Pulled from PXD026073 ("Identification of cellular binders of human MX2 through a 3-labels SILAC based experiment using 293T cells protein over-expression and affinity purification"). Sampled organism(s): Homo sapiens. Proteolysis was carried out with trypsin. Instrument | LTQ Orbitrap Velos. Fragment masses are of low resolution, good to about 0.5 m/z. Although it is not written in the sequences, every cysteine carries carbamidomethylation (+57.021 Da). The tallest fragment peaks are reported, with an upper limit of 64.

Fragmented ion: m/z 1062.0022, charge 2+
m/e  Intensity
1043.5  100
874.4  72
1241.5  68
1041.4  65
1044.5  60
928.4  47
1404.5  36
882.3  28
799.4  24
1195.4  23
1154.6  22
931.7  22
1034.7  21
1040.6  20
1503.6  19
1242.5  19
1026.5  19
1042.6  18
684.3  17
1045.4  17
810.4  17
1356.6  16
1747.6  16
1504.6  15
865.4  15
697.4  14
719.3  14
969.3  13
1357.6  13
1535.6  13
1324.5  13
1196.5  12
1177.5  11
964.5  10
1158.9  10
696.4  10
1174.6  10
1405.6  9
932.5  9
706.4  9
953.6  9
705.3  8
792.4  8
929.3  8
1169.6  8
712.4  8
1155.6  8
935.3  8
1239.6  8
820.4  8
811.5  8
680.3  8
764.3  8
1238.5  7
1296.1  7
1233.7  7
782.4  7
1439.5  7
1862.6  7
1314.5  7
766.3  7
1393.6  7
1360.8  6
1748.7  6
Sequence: FLDPDMYSLLEDSTSDLR(+6.02), 0.99
Mass error: +1.3 ppm
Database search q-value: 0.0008
Species: Homo sapiens
Measured neutral mass: 2121.990 Da
Identified fragments: 874.4 y15^2, 1241.5 y11, 1041.4 y9, 928.4 y8, 1404.5 y12, 882.3 b7, 799.4 y7, 1195.4 b10, 1154.6 y10, 1242.5 y11 13C, 1042.6 y9 13C, 684.3 y6, 865.4 y15-H2O^2, 719.3 b6, 969.3 b8, 1535.6 y13, 1324.5 b11, 1196.5 b10 13C, 1177.5 b10-H2O, 1405.6 y12 13C, 929.3 y8 13C, 1155.6 y10 13C, 782.4 y7-NH3, 1439.5 b12